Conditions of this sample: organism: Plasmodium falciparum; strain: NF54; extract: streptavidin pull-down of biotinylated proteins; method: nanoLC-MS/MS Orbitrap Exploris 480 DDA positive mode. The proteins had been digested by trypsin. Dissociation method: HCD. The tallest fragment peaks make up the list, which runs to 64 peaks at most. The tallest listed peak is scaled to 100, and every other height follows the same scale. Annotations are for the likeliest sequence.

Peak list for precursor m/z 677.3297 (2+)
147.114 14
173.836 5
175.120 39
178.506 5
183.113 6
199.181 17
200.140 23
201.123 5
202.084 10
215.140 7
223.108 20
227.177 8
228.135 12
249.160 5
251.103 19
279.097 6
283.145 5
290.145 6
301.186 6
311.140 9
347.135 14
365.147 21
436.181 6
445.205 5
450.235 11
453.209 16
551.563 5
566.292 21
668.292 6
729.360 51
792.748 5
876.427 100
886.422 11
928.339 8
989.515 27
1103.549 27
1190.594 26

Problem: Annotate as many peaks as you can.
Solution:
| m/z | ion |
|---|---|
| 175.120 | y1 |
| 200.140 | internal NI-CO |
| 202.084 | internal SN |
| 223.108 | a2 |
| 228.135 | internal NI |
| 251.103 | b2 |
| 279.097 | internal YD |
| 283.145 | internal FY-CO |
| 290.145 | y2 |
| 311.140 | internal FY |
| 347.135 | b3-H2O |
| 365.147 | b3 |
| 436.181 | y3-NH3 |
| 453.209 | y3 |
| 566.292 | y4 |
| 729.360 | y5 |
| 876.427 | y6 |
| 989.515 | y7 |
| 1103.549 | y8 |
| 1190.594 | y9 |

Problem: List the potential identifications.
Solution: YSNIFYLYDR [very high, 99%]